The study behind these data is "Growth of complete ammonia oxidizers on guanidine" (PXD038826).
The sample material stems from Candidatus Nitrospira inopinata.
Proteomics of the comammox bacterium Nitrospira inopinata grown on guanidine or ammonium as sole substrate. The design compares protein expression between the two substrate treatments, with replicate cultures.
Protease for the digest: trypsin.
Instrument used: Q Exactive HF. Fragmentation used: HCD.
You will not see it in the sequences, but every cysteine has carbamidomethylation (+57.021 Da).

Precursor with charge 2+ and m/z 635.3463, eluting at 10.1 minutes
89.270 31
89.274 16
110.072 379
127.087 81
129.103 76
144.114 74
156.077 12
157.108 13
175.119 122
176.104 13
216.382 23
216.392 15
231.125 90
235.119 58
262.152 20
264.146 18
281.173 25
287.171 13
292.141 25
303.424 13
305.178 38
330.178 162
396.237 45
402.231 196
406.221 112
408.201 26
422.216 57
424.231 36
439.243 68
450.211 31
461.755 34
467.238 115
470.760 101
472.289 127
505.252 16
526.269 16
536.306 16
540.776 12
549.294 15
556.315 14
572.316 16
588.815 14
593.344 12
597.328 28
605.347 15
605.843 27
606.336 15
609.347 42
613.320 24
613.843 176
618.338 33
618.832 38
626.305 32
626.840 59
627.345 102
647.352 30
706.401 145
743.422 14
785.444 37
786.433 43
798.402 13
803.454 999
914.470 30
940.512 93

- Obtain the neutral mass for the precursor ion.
  1268.678 Da, from (m/z − 1.00728) × 2.

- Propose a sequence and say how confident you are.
  SAK(+43.01)HPPHPISR, fairly high

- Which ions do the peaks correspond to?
  110.072 imm(H), 157.108 y1-H2O, 175.119 y1, 235.119 internal-HP, 262.152 y2, 305.178 y5 2+, 330.178 b3, 402.231 y7 2+, 406.221 internal-K(+43.01)HP, 439.243 a4, 450.211 b4-NH3, 461.755 y8-H2O 2+, 467.238 b4, 470.760 y8 2+, 472.289 y4, 556.315 y9 2+, 609.347 y5, 706.401 y6, 785.444 y7-H2O, 786.433 y7-NH3, 798.402 b7, 803.454 y7, 940.512 y8